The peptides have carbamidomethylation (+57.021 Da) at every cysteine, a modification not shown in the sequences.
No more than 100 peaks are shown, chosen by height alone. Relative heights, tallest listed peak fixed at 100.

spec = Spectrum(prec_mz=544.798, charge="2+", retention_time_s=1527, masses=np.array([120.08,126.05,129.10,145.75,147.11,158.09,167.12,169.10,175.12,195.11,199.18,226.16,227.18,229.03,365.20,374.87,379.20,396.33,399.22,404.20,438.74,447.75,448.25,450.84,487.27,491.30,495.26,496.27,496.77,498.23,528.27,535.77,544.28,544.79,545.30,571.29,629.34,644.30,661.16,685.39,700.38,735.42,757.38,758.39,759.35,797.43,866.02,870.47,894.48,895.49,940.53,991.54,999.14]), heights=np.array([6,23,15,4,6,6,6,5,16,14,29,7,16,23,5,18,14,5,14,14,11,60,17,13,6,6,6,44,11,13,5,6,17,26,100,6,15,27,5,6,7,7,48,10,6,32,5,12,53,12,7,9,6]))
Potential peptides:
1. PPPPAPKPCK (confidence 0.99)
Mods: only the fixed ones | Elemental formula: C50H81N13O12S | Calculated mass: 1087.5848 Da | Matched intensity: 40% | Bonds covered: 7 of 9 | Source protein: Arf-GAP with GTPase, ANK repeat and PH domain-containing protein 2 (AGAP2, Q99490) | Position in protein: 182-191 | Protein's organism: Homo sapiens | Observed mass: 1087.581 Da
Peaks accounted for:
129.10 y1-H2O
147.11 y1
167.12 a2
169.10 int(PA)
195.11 b2
226.16 int(PK)
399.22 y7^2+
404.20 y3
447.75 y8^2+
448.25 y8^2+ 13C
491.30 int(PPAPK)
496.27 y9^2+
496.77 y9^2+ 13C
629.34 y5
700.38 y6
797.43 y7
894.48 y8
895.49 y8 13C
991.54 y9

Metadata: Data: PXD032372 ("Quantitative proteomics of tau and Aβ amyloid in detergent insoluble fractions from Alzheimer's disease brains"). In terms of species, the sample is from Homo sapiens. Recorded for this sample: material: frontal cortex; clinical group: Alzheimer's disease. Proteins were cut into peptides with trypsin. The spectra come from Orbitrap Eclipse, and fragmentation was by HCD.